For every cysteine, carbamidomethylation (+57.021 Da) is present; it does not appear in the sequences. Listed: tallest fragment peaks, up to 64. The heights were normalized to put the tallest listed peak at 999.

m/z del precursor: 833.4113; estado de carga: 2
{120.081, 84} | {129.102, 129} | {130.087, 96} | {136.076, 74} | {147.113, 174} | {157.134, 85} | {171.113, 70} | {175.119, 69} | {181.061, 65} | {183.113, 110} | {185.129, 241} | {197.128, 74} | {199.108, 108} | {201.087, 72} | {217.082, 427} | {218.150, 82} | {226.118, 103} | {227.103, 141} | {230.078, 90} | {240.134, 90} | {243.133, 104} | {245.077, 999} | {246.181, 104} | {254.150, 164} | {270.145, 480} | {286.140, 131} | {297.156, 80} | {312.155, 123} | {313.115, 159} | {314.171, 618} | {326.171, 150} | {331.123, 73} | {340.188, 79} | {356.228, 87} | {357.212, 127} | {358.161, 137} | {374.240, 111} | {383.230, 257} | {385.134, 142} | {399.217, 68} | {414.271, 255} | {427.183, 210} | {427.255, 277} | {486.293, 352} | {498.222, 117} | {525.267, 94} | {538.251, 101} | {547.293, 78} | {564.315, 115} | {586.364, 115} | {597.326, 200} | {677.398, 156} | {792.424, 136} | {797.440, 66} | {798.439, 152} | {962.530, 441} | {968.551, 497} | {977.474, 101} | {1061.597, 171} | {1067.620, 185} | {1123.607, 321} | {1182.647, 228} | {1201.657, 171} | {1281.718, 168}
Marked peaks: 147.113 y1+, 246.181 y2+, 374.240 y3+, 564.315 y4+, 677.398 y5+, 792.424 y6+, 962.530 y8+, 1061.597 y9+, 245.077 b2+, 358.161 b3+, 129.102 y1-H2O+, 130.087 y1-NH3+, 356.228 y3-H2O+, 357.212 y3-NH3+, 547.293 y4-NH3+, 217.082 a2+, 286.140 internal GLD
Proposed peptide: DELCSVGLDLW[+3.9949]QVK (90%)
Formula: C72H116N18O25S | Calculated mass: 1664.8080 Da | Precursor error: +0.0 ppm | Explained intensity: 32% | Backbone bonds with an ion: 10 of 13 | Taxon: Trichoplusia ni | Measured neutral mass: 1664.808 Da

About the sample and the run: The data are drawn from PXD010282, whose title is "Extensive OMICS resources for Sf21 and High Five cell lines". Organisms in this study: Spodoptera frugiperda and Trichoplusia ni. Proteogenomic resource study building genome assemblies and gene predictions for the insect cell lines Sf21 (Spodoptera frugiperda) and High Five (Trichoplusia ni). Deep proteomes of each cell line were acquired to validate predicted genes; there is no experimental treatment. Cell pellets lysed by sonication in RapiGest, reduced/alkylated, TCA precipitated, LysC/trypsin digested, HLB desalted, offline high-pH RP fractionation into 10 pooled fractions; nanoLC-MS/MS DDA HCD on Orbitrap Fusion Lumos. The sample: strain: Sf21; material: cells; extract: tryptic peptides, high pH reversed-phase prefractionated; method: MaxQuant Andromeda peak list, HCD FTMS. Protein cleavage by trypsin. The software merged each recognised isotope cluster into one peak at charge 1.